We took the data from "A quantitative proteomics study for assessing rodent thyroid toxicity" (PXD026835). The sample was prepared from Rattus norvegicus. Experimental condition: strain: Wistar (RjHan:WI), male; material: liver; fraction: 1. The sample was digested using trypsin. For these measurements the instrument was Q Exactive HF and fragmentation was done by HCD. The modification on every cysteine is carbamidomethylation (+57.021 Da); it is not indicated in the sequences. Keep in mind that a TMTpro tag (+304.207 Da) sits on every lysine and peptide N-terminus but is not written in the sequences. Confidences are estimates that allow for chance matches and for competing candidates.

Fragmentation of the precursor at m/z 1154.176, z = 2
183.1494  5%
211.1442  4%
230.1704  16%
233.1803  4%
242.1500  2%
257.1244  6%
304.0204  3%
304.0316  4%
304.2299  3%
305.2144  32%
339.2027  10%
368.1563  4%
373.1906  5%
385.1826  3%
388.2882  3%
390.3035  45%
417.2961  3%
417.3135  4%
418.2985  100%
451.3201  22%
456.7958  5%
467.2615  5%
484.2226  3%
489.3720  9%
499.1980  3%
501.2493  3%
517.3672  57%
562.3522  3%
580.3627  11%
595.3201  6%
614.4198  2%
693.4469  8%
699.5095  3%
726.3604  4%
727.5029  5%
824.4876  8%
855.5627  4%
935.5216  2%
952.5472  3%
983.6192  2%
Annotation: 451.3201: y1 +K, 580.3627: y2 +E, 693.4469: y3 +L, 824.4876: y4 +M, 952.5472: y5 +Q, 418.2985: b1 +I, 517.3672: b2 +V, 614.4198: b3 +P, 727.5029: b4 +L, 855.5627: b5 +Q, 983.6192: b7 +GA, 562.3522: y2-H2O, 935.5216: y5-NH3, 390.3035: a1, 489.3720: a2, 699.5095: a4, 183.1494: PL-CO internal, 211.1442: PL internal, 242.1500: LQ internal, 257.1244: QGA internal, 339.2027: PLQ internal, 373.1906: QML internal, 385.1826: QGAQ internal, 467.2615: PLQGA internal, 501.2493: QMLQ internal, 595.3201: PLQGAQ internal, 305.2144: intact tag
Top candidate: IVPLQGAQMLQMLEK
P(correct): 99%
PTMs: only the fixed ones | Formula: C91[13C]14H181N21[15N]4O27S2 | Monoisotopic mass: 2306.3351 Da | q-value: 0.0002 | Taxon: Rattus norvegicus | Neutral mass: 2306.337 Da